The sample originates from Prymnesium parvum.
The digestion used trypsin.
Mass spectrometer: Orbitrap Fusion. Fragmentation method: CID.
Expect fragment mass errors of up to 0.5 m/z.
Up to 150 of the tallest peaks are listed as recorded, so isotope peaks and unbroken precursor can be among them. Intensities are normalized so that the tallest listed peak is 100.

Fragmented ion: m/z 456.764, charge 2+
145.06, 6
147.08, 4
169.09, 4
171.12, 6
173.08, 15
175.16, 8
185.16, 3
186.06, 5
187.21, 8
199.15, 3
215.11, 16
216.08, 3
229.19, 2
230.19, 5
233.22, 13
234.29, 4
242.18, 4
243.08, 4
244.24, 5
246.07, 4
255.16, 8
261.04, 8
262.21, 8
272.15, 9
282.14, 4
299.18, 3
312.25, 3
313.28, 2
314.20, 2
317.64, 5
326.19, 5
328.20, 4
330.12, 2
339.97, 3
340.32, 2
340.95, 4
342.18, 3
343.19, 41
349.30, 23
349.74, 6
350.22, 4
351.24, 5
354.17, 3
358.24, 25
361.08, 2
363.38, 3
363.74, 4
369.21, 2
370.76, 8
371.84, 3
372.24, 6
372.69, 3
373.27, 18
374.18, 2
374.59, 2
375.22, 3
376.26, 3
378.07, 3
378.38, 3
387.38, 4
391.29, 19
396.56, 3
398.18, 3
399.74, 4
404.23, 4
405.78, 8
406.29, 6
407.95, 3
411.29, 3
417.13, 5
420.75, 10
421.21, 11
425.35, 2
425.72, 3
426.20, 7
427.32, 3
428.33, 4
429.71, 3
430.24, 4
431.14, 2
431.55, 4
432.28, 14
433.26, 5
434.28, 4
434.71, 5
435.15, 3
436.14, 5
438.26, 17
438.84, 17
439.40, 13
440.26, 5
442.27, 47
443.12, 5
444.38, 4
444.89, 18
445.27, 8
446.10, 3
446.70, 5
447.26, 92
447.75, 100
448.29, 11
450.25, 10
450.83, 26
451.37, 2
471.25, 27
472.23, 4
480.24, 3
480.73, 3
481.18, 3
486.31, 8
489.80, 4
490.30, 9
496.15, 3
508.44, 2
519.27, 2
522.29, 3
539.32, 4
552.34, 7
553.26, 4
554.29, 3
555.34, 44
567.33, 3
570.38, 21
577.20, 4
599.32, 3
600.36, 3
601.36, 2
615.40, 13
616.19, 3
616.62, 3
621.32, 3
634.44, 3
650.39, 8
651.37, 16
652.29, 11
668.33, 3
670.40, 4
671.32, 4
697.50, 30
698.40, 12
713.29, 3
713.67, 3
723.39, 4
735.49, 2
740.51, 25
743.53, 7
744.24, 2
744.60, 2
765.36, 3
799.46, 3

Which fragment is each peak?
175.16 (y1 +R), 343.19 (y3 +PA), 442.27 (y4 +V), 555.34 (y5 +I), 740.51 (y7 +GQ), 173.08 (b2 +TA), 230.19 (b3 +G), 358.24 (b4 +Q), 471.25 (b5 +I), 570.38 (b6 +V), 552.34 (b6-H2O), 650.39 (b7-NH3), 145.06 (a2), 447.75 (precursor-H2O++), 443.12 (y4 M+1), 472.23 (b5 M+1)

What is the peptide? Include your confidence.
TAGQIVPAR, 99%

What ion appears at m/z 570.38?
It is b6 at m/z 570.38: the first 6 residues (TAGQIV), charge 1+.

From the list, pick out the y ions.
y1, y3, y4, y5 and y7.